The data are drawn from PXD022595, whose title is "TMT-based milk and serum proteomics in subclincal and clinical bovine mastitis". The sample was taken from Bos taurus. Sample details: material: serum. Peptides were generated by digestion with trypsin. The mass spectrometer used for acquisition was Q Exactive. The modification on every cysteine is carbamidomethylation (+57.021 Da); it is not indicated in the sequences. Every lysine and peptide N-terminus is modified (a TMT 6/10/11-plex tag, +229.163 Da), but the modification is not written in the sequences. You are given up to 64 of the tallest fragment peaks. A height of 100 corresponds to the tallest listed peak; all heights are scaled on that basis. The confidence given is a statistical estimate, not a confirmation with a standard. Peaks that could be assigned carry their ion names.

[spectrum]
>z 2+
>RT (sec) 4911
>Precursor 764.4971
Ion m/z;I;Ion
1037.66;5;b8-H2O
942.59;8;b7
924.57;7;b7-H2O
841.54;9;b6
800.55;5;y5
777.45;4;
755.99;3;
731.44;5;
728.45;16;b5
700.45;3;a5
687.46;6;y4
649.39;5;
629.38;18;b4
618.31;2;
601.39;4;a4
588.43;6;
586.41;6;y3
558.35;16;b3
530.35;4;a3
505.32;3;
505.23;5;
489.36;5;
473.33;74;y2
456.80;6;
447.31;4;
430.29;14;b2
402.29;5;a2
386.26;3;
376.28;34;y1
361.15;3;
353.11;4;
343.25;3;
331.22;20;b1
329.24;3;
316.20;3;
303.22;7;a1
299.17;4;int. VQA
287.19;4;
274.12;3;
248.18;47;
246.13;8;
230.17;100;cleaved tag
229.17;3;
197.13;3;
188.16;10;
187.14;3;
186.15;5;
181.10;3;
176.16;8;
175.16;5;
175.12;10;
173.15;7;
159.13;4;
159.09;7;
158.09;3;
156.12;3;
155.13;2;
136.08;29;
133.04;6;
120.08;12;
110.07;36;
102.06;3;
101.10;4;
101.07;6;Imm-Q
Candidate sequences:
* TVQAVLTIPK (0.99)
Formula: C65[13C]8H128N14[15N]2O18
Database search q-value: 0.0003
Protein match: Pigment epithelium-derived factor (SERPINF1, Q95121)
Neutral mass: 1526.980 Da
Order taken from the database: none